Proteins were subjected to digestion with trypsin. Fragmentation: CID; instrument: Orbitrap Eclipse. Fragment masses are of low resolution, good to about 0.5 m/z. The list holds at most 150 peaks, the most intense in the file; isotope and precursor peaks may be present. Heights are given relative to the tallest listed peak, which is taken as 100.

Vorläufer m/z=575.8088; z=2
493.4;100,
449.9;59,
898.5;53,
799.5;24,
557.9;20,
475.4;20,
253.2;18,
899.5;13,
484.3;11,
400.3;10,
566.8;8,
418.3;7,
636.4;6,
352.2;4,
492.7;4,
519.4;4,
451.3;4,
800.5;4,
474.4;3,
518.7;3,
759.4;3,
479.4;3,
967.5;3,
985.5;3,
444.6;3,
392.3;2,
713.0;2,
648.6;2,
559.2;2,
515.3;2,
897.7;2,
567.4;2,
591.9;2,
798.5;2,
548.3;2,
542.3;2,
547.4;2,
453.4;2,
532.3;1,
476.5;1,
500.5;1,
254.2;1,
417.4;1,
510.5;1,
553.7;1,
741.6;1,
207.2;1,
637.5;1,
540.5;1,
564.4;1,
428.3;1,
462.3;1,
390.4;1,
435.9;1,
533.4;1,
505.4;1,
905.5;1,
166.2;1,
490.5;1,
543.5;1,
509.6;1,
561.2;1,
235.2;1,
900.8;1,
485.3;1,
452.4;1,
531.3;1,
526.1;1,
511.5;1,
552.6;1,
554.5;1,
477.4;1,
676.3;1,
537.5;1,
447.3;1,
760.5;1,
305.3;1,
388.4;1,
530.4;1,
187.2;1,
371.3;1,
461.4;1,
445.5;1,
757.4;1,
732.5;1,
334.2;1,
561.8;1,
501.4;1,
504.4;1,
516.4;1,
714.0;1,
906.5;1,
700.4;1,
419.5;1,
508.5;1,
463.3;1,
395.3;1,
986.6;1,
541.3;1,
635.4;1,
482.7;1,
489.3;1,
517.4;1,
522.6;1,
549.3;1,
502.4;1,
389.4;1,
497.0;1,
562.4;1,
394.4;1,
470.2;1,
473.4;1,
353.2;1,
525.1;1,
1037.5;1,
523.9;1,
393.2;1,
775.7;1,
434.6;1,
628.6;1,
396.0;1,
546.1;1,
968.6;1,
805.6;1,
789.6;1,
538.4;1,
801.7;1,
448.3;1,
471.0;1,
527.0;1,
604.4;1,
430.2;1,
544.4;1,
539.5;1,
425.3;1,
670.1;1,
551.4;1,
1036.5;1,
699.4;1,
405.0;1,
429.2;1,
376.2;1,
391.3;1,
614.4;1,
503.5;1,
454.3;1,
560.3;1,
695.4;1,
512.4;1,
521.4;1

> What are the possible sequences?
(+304.21)-SPFYVSF
ID confidence: 99%

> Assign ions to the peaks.
y2: 253.2
y3: 352.2
y4: 515.3
y6: 759.4
b1: 392.3
b3: 636.4
b4: 799.5
b5: 898.5
b6: 985.5
b6-H2O: 967.5
precursor-H2O^2: 566.8
y3+i: 353.2
b1+i: 393.2
y4+i: 516.4
b3+i: 637.5
y6+i: 760.5
b4+i: 800.5
b5+i: 899.5
b6-H2O+i: 968.6
b6+i: 986.6

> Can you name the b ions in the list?
b1, b3, b4, b5 and b6.

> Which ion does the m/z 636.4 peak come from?
At m/z 636.4 the ion is b3, which denotes the first 3 residues (SPF), charge 1+.